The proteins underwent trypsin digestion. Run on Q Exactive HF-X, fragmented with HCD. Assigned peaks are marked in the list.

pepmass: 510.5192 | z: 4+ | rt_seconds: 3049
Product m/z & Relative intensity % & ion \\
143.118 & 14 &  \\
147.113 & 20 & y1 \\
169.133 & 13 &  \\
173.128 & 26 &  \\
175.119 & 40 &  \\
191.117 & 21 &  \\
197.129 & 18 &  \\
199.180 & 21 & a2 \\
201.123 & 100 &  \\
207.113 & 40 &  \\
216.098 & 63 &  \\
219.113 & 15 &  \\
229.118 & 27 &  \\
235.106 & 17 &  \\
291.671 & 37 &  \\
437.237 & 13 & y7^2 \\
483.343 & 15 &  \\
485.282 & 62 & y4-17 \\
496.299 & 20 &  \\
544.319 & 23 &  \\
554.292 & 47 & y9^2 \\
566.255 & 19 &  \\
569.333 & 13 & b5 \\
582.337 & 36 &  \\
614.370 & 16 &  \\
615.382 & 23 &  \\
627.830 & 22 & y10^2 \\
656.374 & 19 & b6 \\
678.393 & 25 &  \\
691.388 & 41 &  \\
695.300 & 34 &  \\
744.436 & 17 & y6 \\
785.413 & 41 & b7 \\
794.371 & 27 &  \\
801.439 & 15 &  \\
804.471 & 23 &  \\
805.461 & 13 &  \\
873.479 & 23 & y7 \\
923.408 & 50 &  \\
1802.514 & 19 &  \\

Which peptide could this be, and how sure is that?
LIRGESEFSFEELRAQK [0.99]

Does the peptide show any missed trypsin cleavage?
The enzyme failed to cut after R3 and R14, giving a count of 2.

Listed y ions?
y1, y6, y7, y9 and y10.

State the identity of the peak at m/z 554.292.
Peak at m/z 554.292, assigned y9^2: the last 9 residues (SFEELRAQK), charge 2+.